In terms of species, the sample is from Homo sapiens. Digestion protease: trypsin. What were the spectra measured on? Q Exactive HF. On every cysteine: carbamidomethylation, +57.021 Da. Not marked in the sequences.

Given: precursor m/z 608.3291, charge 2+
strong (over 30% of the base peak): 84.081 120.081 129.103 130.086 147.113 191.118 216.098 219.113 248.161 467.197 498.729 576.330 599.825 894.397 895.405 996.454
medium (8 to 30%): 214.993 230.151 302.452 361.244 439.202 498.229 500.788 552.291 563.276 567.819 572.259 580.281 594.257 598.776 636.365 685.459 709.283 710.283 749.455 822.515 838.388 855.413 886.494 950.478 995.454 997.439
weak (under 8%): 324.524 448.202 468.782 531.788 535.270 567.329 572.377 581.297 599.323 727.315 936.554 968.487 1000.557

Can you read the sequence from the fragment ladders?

Precursor at m/z 608.3291 and 2+, hence neutral mass 1214.644 Da.

Stepping through the y ions from the C-terminus, beginning from water plus a proton (19.018):
y1 147.113: +128.095 = K
y2 248.161: +101.048 = T
y3 361.244: +113.083 = L/I
y5 636.365: +275.121 = tentatively F + Q, or K + M(+15.99), order unknown
y6 749.455: +113.090 = L/I
y8 1000.557: +251.102 = tentatively H + N, order unknown
Whole peptide (MH+) minus the last y ion: 215.09 = tentatively N + T, or Q + S, order unknown

Here is the b series, read from the N-terminus and starting from a proton (1.007):
b2 216.098: +215.091 = tentatively N + T, or Q + S, order unknown
b4 467.197: +251.099 = tentatively H + N, order unknown
b5 580.281: +113.084 = L/I
b6 727.315: +147.034 = M(+15.99)
b7 855.413: +128.098 = K
b8 968.487: +113.074 = L/I
From the last b ion up to MH+ less water: 229.15 = tentatively K + T, order unknown

Result: [215.091 Da][251.099 Da]LM(ox)KLTK, incomplete where a mass is shown. Any L could be I.

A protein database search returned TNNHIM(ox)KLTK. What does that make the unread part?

The gap of 215.091 is TN, calculated 215.091.
The gap of 251.099 is NH, calculated 251.102.
Whole peptide: calculated 1214.644 Da, measured 1214.644.

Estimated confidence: 99%
What each peak is:
immonium K-NH3: 84.081
y1-H2O: 129.103
y1-NH3: 130.086
y1: 147.113
b2: 216.098
y2-H2O: 230.151
y2: 248.161
y3: 361.244
a4: 439.202
b4: 467.197
y8-CH4SO²⁺: 468.782
y8²⁺: 500.788
b9²⁺: 535.270
a5: 552.291
y5-CH4SO: 572.377
p-CH4SO²⁺: 576.330
b5: 580.281
p-H2O²⁺: 599.323
p-NH3²⁺: 599.825
y5: 636.365
y6-CH4SO: 685.459
b6-NH3: 710.283
b6: 727.315
y6: 749.455
y7-CH4SO: 822.515
b7-NH3: 838.388
b7: 855.413
y8-CH4SO: 936.554
b8-H2O: 950.478
b8: 968.487
y8: 1000.557